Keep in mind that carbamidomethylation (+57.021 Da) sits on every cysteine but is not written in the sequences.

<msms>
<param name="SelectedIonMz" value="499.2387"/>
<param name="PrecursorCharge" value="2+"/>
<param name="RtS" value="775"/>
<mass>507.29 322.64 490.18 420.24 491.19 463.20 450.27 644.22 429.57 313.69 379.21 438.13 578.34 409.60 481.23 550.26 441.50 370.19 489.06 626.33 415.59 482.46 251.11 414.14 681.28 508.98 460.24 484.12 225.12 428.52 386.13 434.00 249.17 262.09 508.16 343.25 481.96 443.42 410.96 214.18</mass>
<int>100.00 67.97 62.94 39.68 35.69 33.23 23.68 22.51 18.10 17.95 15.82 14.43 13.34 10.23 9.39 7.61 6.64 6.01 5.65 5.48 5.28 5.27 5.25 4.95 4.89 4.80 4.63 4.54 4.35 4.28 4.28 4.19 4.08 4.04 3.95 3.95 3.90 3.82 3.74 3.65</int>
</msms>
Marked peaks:
y(2)+ +SR	262.09
y(4)+ +GT	420.24
y(5)+ +S	507.29
y(6)+ +H	644.22
y(6)++	322.64
y(7)++ +L	379.21
b(5)+	578.34
y(6)-H2O+	626.33
y(6)-H2O++	313.69
prec-H2O++	490.18
y(5)+ isotope	508.16
Potential peptides:
* (pyro)-QELHSGTSR (confidence 0.99)
PTMs: cyclisation to pyroglutamate on the N-terminus | Elemental formula: C40H64N14O16 | Monoisotopic mass: 996.4625 Da | Error: +0.4 ppm | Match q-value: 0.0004 | Protein's organism: Mus musculus | Observed mass: 996.463 Da | Residues whose order the peaks leave open: Q1-E2, G6-T7, S8-R9

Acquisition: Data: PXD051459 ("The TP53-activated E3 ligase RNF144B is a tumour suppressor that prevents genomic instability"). Species: Mus musculus. The study asks which proteins the TP53 target E3 ubiquitin ligase RNF144B controls during suppression of transformation. Oncogene-expressing (E1A and HRas G12V) mouse embryonic fibroblasts carrying a control shRNA against Renilla luciferase or an shRNA against Rnf144b were compared by label-free steady-state proteomics in three biological replicates each. Sample conditions: material: oncogene-expressing (E1A, HRas G12V) mouse embryonic fibroblasts; genotype: control shRNA (Renilla); medium: DMEM with 10% FBS. Digested with trypsin. Note that the data were acquired on Orbitrap Eclipse with HCD fragmentation. Expect fragment mass errors of up to 0.5 m/z.